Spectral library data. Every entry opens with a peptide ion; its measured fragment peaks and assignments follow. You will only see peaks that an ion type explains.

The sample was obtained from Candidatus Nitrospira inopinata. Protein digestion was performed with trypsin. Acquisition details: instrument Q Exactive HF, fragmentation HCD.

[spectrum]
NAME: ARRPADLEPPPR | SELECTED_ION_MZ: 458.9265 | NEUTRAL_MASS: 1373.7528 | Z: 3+
m/z (Th) | abundance | label
:--- | :--- | :---
102.056 | 0.133 | Imm-E
112.087 | 0.050 | Imm-R-NH3
158.093 | 0.035 | y1-NH3
175.119 | 0.224 | y1
192.627 | 0.053 | b3^2
233.643 | 0.202 | y4^2
254.162 | 0.036 | y2-H2O
255.145 | 0.039 | y2-NH3
272.172 | 0.052 | y2
276.673 | 0.025 | b5^2
284.124 | 0.025 | int. PAD
325.673 | 0.082 | b6-NH3^2
334.186 | 1.000 | b6^2
352.199 | 0.058 | y3-NH3
367.220 | 0.030 | b3-NH3
369.225 | 0.127 | y3
382.215 | 0.027 | b7-NH3^2
390.728 | 0.091 | b7^2
449.251 | 0.057 | y4-NH3
452.922 | 0.040 | precursor-H2O^3
455.250 | 0.623 | b8^2
466.278 | 0.873 | y4
503.776 | 0.214 | b9^2
535.310 | 0.032 | b5-NH3
552.301 | 0.064 | b10^2
577.310 | 0.037 | y5-H2O
595.322 | 0.035 | y5
650.338 | 0.233 | b6-NH3
708.405 | 0.205 | y6
763.423 | 0.099 | b7-NH3
892.463 | 0.068 | b8-NH3
Confidence in the match: firm

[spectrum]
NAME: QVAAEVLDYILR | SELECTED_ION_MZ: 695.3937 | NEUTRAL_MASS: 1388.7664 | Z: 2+
m/z (Th) | abundance | label
:--- | :--- | :---
101.072 | 0.072 | a1
102.056 | 0.050 | Imm-E
115.087 | 0.050 | int. AA-CO
136.076 | 0.060 | Imm-Y
143.082 | 0.093 | int. AA
173.093 | 0.057 | int. AE-CO
175.119 | 0.289 | y1
200.140 | 0.647 | a2
201.087 | 0.151 | int. AE
210.124 | 0.225 | b2-H2O
211.108 | 0.079 | b2-NH3
228.135 | 0.245 | b2
271.177 | 0.045 | a3
272.124 | 0.143 | int. AAE
281.161 | 0.149 | b3-H2O
282.145 | 0.360 | b3-NH3
288.204 | 0.072 | y2
299.172 | 0.144 | b3
300.156 | 0.034 | int. AEV
352.198 | 0.088 | b4-H2O
353.182 | 0.198 | b4-NH3
371.194 | 0.039 | int. VAAE
392.182 | 0.048 | int. LDY
401.288 | 0.066 | y3
481.241 | 0.096 | b5-H2O
482.224 | 0.097 | b5-NH3
564.352 | 0.477 | y4
580.311 | 0.043 | b6-H2O
679.379 | 0.245 | y5
686.386 | 0.298 | precursor-H2O^2
792.463 | 0.501 | y6
808.421 | 0.037 | b8-H2O
891.532 | 0.502 | y7
1002.560 | 0.057 | y8-H2O
1020.574 | 0.373 | y8
1091.612 | 0.332 | y9
1162.649 | 1.000 | y10
1261.715 | 0.043 | y11
Confidence in the match: firm